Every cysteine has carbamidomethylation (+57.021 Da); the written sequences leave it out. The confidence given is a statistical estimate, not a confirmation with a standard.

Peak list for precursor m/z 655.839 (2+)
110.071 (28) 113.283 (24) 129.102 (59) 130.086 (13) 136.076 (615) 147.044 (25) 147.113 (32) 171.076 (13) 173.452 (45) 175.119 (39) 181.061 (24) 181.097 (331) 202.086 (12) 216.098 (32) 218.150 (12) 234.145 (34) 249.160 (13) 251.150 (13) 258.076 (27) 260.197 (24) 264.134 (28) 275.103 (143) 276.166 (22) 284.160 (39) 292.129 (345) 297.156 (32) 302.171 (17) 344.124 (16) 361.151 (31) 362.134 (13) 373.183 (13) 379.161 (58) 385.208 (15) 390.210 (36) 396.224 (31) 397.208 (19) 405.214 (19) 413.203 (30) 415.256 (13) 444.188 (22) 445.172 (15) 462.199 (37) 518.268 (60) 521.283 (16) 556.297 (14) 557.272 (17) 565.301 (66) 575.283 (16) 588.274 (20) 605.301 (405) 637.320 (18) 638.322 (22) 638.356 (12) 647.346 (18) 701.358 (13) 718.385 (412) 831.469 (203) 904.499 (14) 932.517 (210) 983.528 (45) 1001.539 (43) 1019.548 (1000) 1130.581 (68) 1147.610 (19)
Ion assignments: y1 +R 175.119; y2 +T 276.166; y3 +N 390.210; y4 +Q 518.268; y5 +S 605.301; y6 +L 718.385; y7 +L 831.469; y8 +T 932.517; y9 +S 1019.548; y10 +Q 1147.610; b2 +YQ 292.129; b3 +S 379.161; y3-NH3 373.183; y5-NH3 588.274; y6-NH3 701.358; y9-H2O 1001.539; y10-NH3 1130.581; y10-H2O++ 565.301; b2-NH3 275.103; b3-H2O 361.151; b3-NH3 362.134; b4-H2O 462.199; b5-H2O 575.283; a2 264.134; internal QS 216.098; internal STL-H2O 284.160; internal STL 302.171; internal STLL 415.256; Imm-Y 136.076
Assignment: YQSTLLSQNTR - almost certain
Modifications: none
Chemical formula: C55H91N17O20
Explained intensity: 78%
Bonds covered: 10 of 10
Species: Sulfurospirillum multivorans
Observed mass: 1309.663 Da

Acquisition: Species in the dataset: Sulfurospirillum multivorans and Sulfurospirillum cavolei NBRC 109482. The sample: material: cells; extract: crude extract, short SDS gel cleanup. Proteins were subjected to digestion with trypsin. Recorded with HCD fragmentation (instrument: Orbitrap Fusion).